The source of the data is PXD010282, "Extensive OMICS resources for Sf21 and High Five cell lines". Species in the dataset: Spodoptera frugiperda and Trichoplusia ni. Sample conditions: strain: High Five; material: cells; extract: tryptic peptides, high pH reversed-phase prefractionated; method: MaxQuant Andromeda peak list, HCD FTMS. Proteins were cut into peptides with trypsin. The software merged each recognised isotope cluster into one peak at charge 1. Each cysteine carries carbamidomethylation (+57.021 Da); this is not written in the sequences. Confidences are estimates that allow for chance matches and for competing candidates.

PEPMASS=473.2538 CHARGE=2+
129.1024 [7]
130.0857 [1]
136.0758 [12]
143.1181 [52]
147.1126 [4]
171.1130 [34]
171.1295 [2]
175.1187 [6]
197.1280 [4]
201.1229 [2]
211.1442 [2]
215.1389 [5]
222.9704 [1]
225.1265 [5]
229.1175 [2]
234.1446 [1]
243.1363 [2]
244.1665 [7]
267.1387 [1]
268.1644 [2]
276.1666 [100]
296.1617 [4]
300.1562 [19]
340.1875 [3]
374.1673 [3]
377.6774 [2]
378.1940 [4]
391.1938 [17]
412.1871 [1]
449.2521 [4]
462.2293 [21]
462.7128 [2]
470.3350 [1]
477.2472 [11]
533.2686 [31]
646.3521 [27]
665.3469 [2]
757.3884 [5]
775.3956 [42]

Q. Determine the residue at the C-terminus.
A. Arginine, R.

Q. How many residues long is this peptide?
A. Residues: 9.

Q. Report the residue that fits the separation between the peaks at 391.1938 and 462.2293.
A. The residue matching the gap of 71.0355 is alanine (A), residue mass 71.0371.

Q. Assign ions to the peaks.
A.
175.1187  y1
276.1666  y2
391.1938  y3
462.2293  y4
533.2686  y5
267.1387  y5^2
646.3521  y6
775.3956  y7
171.1130  b2
300.1562  b3
374.1673  y3-17
757.3884  y7-18
143.1181  a2
201.1229  internal-VE-28
215.1389  internal-EL-28
229.1175  internal-VE
243.1363  internal-EL

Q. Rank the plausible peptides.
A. AVELAAN(deam)TR
Estimated confidence: 99%

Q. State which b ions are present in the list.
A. b2 and b3.

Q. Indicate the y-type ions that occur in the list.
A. y1, y2, y3, y4, y5, y6 and y7.

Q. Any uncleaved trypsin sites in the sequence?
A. Zero missed sites.

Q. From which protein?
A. transketolase (LOC118277790, A0A9R0EQN3, Spodoptera frugiperda), residues 457 to 465; number of other genes with the same peptide: 1.